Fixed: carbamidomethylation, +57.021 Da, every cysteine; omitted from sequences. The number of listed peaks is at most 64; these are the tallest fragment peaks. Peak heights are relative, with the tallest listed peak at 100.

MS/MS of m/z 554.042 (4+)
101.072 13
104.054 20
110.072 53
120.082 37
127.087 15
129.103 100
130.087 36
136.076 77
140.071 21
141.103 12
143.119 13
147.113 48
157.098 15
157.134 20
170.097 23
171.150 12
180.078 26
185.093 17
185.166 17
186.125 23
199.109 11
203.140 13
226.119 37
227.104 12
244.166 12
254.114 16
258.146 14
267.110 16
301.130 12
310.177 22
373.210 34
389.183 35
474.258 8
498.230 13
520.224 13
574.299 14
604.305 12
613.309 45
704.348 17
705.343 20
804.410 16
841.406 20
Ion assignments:
  101.072 imm(Q)
  104.054 imm(M)
  110.072 imm(H)
  129.103 y1-H2O
  130.087 y1-NH3
  136.076 imm(Y)
  147.113 y1
  157.098 int PS-CO
  185.093 int PS
  186.125 b2
  199.109 int TP
  226.119 int PQ
  227.104 int PE
  258.146 y2-H2O
  373.210 y3
  389.183 int PQY
  474.258 y4
  520.224 int PQYM
  574.299 b5
  604.305 y11-H2O^2+
  613.309 y11^2+
  704.348 y6
  705.343 b6
  804.410 b7
  841.406 y7
Candidate: GKPQYMVLAPSSLHTETPEK [0.99]
Matched intensity: 70% | Cleavages seen: 10 of 19 | Species: Equus caballus | Stretches of unproven order: G1-K2, P3-Y5, L8-A9, P10-L13, T15-E16, P18-E19

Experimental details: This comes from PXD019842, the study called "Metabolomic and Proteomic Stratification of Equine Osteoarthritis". In terms of species, the sample is from Equus caballus. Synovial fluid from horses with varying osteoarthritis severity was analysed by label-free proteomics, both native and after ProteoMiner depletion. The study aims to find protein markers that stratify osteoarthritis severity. Protease used: trypsin. Mass spectrometer used: Q Exactive.